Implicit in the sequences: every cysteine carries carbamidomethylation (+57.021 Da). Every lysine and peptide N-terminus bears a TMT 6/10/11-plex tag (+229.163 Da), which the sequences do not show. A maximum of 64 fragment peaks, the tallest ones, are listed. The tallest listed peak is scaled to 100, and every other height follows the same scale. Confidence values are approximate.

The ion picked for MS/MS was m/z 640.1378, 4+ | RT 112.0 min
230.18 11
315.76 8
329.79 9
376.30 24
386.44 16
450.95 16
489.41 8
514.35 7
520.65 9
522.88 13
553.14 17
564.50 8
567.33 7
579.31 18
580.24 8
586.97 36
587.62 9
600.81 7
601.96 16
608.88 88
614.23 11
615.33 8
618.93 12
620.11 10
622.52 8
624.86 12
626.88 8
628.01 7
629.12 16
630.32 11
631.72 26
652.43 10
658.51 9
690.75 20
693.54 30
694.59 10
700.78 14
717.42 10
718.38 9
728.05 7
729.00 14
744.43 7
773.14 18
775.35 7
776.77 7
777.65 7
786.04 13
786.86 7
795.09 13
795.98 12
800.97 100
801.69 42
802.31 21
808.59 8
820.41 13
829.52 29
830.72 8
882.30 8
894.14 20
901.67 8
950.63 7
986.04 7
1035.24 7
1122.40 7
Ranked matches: {"KAIESGILDRDLANNLK": 0.99}
PTMs: only the fixed ones | Theoretical neutral mass: 2556.5208 Da | Precursor mass error: +0.5 ppm | Explained intensity: 28% | Backbone bonds with an ion: 12 of 16 | Protein's organism: Homo sapiens | Neutral mass: 2556.522 Da | Stretches of unproven order: L8-D9, R10-D11, L12-A13
Annotation: [(586.97, "y8 2+"), (693.54, "b9 2+"), (376.30, "y1"), (894.14, "y14 2+"), (579.31, "b7 2+"), (450.95, "b4 2+"), (386.44, "b3 2+"), (700.78, "y10 2+"), (522.88, "b6 2+"), (786.04, "y12 2+"), (717.42, "y4"), (329.79, "b2 2+"), (658.51, "b2"), (489.41, "y2"), (901.67, "y6"), (626.88, "b8-H2O 2+"), (1035.24, "b15 2+"), (986.04, "y16 2+"), (950.63, "y15 2+")]

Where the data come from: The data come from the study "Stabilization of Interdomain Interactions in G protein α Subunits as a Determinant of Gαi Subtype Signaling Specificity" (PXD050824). Species of origin: Homo sapiens. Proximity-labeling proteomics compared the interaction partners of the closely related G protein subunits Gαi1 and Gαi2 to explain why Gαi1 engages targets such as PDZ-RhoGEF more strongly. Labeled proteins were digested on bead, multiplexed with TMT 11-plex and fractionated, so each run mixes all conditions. Proteolysis: trypsin. The instrument was Orbitrap Fusion, and the fragmentation method was CID. Fragment m/z values are accurate only to about 0.5.